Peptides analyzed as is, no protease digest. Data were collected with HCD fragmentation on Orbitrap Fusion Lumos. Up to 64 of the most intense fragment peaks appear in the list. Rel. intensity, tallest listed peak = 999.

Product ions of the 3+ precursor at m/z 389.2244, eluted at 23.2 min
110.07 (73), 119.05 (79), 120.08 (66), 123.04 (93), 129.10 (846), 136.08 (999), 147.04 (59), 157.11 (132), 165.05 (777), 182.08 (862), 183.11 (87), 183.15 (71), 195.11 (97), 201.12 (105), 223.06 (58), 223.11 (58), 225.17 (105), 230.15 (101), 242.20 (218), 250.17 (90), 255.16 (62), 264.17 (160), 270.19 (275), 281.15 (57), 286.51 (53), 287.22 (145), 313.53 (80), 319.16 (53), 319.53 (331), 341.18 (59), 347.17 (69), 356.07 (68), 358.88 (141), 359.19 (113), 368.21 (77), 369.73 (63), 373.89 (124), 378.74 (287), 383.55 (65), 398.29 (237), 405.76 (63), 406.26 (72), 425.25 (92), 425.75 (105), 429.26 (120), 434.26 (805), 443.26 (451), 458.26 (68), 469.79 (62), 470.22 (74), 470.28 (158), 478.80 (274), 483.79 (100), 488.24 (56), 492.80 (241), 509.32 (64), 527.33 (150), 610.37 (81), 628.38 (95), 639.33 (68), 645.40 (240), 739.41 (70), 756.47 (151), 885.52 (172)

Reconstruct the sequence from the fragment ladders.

In neutral form, the 3+ precursor at m/z 389.2244 has a mass of 1164.651 Da.

The y series goes from the C-terminus, and its starting value is water plus a proton (19.018):
y1 182.08: +163.06 = Y
y2 281.15: +99.07 = V
y? 639.33: +358.18 = residues left unassigned
Gap from the last y ion to MH+: 526.33 = residues left unassigned

b series, reading in from the N-terminus, initial value a proton (1.007):
b2 270.19: +269.18 = tentatively L/I + R, order unknown
b3 398.29: +128.10 = K
b4 527.33: +129.04 = E
b5 628.38: +101.05 = T
b6 756.47: +128.09 = K
b7 885.52: +129.05 = E
Last b -> MH+ - H2O (whole peptide): 262.13 = tentatively V + Y, order unknown

These steps get as far as {269.18}KETKEVY, leaving the gaps open.

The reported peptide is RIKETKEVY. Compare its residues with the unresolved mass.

269.18 = RI (calculated 269.185)
Its calculated mass is 1164.650 Da, and the precursor gives 1164.651.

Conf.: high, 99%
What each peak is: 182.08 (y1) | 281.15 (y2) | 639.33 (y5) | 270.19 (b2) | 398.29 (b3) | 527.33 (b4) | 264.17 (b4 2+) | 628.38 (b5) | 756.47 (b6) | 378.74 (b6 2+) | 885.52 (b7) | 443.26 (b7 2+) | 492.80 (b8 2+) | 509.32 (b4-H2O) | 255.16 (b4-H2O 2+) | 610.37 (b5-H2O) | 369.73 (b6-H2O 2+) | 434.26 (b7-H2O 2+) | 483.79 (b8-H2O 2+) | 242.20 (a2) | 230.15 (int TK) | 341.18 (int KET-H2O) | 359.19 (int KET) | 458.26 (int TKEV) | 488.24 (int ETKE) | 136.08 (imm. Y)